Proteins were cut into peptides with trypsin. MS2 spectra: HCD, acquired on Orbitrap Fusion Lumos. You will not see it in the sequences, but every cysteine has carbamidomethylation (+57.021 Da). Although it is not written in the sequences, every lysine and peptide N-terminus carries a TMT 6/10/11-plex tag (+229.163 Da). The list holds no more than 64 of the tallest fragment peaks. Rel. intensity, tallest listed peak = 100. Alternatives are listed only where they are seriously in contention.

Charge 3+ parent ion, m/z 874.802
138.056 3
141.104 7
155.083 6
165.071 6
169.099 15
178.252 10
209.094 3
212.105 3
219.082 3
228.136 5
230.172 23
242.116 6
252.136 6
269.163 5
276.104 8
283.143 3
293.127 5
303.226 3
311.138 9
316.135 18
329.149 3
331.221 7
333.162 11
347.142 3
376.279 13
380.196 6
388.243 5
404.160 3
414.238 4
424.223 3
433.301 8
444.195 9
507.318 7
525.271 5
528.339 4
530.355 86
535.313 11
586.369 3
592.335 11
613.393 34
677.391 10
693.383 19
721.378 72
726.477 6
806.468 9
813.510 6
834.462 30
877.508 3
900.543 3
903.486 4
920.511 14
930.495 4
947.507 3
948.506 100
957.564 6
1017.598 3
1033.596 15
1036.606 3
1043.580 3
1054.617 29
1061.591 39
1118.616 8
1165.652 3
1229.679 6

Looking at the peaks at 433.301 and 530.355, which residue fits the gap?
The observed gap, 97.054, agrees with the residue mass of proline (P), 97.053.

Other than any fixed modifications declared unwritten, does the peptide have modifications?
Yes, oxidation on M11 and oxidation on M18.

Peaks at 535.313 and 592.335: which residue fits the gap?
The gap amounts to 57.022; the matching residue is glycine (G) at residue mass 57.021.

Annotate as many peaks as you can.
- y1, 376.279
- y2, 433.301
- y3, 530.355
- y4, 677.391
- y6, 877.508
- y9, 1118.616
- b1, 331.221
- b2, 388.243
- b3, 535.313
- b4, 592.335
- b5, 721.378
- b6, 834.462
- b7, 948.506
- b8, 1061.591
- b10, 1229.679
- y4-64, 613.393
- y5-64, 726.477
- y6-64, 813.510
- y7-64, 900.543
- y7-17, 947.507
- y8-64, 957.564
- y9-64, 1054.617
- b7-18, 930.495
- b8-18, 1043.580
- a1, 303.226
- a3, 507.318
- a5, 693.383
- a6, 806.468
- a7, 920.511
- a8, 1033.596
- PA-28 internal, 141.104
- PG internal, 155.083
- PA internal, 169.099
- AM[+15.9949] internal, 219.082
- IN internal, 228.136
- PGS internal, 242.116
- M[+15.9949]Q internal, 276.104
- QPG internal, 283.143
- PAM[+15.9949] internal, 316.135
- PGSS internal, 329.149
- AM[+15.9949]Q internal, 347.142
- PAM[+15.9949]Q internal, 444.195
- tag ion, 230.172

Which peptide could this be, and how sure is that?
1) TGFGEINLPAM[+15.9949]QPGSSIM[+15.9949]PGK [99%]

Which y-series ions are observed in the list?
y1, y2, y3, y4, y6 and y9.